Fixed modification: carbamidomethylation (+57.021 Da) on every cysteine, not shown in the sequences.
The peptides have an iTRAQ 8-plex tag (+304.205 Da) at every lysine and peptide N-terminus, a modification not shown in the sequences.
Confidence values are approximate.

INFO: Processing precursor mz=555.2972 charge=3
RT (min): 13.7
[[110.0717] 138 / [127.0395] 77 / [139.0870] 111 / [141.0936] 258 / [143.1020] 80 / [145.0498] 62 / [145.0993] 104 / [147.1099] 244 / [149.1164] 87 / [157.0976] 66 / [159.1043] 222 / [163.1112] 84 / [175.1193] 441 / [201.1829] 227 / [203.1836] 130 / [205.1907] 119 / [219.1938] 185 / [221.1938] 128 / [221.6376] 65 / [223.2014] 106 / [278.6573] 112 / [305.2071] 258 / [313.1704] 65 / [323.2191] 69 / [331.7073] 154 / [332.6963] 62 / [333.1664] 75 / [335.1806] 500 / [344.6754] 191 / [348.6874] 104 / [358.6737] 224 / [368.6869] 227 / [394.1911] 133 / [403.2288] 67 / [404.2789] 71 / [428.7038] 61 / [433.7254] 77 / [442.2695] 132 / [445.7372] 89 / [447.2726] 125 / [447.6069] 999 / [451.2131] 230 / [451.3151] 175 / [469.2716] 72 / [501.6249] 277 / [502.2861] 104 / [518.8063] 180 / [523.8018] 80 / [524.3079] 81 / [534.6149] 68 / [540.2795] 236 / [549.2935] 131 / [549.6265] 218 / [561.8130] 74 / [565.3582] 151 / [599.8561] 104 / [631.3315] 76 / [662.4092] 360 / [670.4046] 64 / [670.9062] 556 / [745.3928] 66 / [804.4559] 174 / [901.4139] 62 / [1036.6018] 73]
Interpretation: HNCANTPNK - 99%
Mods: only the fixed ones | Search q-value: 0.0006 | Protein: Uncharacterized protein (C7M84_022409, A0A3R7QN51) | Location: 137-145 | Protein's organism: Penaeus vannamei | Observed mass: 1662.870 Da
Fragment ions: 451.3151 = y1+ | 565.3582 = y2+ | 662.4092 = y3+ | 331.7073 = y3++ | 442.2695 = b1+ | 221.6376 = b1++ | 278.6573 = b2++ | 358.6737 = b3++ | 394.1911 = b4++ | 901.4139 = b5+ | 451.2131 = b5++ | 549.2935 = prec-H2O+++ | 110.0717 = imm. H | 549.6265 = prec-H2O+++ 13C

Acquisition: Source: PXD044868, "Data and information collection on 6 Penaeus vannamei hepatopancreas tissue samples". Sample: Penaeus vannamei. Recorded for this sample: material: hepatopancreas; treatment: white spot syndrome virus infection; time: 12 h post infection. Enzymatic digestion was performed using trypsin. Mass spectrometer used: Q Exactive HF.